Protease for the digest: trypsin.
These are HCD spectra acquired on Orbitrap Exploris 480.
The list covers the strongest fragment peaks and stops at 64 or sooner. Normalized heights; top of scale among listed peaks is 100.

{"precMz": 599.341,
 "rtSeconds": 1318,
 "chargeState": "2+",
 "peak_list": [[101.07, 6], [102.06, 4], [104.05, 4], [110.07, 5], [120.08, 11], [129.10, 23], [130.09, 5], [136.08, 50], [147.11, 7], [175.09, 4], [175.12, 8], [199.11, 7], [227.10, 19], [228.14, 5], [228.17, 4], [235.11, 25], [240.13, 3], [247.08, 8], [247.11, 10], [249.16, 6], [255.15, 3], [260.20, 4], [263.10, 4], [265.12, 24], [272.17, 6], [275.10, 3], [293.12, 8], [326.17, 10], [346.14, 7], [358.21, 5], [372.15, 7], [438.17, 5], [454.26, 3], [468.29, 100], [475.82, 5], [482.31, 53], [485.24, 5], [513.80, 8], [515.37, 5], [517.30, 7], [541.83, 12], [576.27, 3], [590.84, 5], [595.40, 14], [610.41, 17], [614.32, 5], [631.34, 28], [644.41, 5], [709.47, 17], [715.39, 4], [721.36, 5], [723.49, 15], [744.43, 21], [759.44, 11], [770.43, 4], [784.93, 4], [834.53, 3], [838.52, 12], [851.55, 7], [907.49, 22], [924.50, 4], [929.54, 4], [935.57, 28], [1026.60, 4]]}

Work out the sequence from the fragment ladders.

The precursor ion at m/z 599.341 carries charge 2+, so its neutral mass is 1196.667 Da.

y ions, from the C-terminus, starting at water plus a proton (19.018):
y1 175.12: +156.10 = R
y2 272.17: +97.05 = P
y4 482.31: +210.14 = a gap, perhaps L/I + P
y5 610.41: +128.10 = K
y6 709.47: +99.06 = V
y7 838.52: +129.05 = E
y8 935.57: +97.05 = P
From: last y ion; to: whole peptide (MH+); difference: 262.10 = a gap, perhaps D + F

These singly charged ions give only part of the sequence: <262.10>PEVK<210.14>PR.

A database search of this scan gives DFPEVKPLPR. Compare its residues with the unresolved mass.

The gap of 262.10 is DF, calculated 262.095.
The gap of 210.14 is PL, calculated 210.137.
The peptide's calculated mass is 1196.655 Da.

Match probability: 99%
Identified fragments:
175.12 → y1
272.17 → y2
482.31 → y4
610.41 → y5
709.47 → y6
838.52 → y7
935.57 → y8
468.29 → y8(2+)
541.83 → y9(2+)
263.10 → b2
255.15 → y2-NH3
235.11 → a2
199.11 → PE-CO internal
227.10 → PE internal
228.17 → VK internal
326.17 → PEV internal
102.06 → imm(E)
120.08 → imm(F)
Likely interfering peptide: EYYLNEQIK, charge 2, m/z 600.30; its peaks: y1 147.11, y2 260.20, b2 293.12, y4 517.30, y5 631.34, y6 744.43, y7 907.49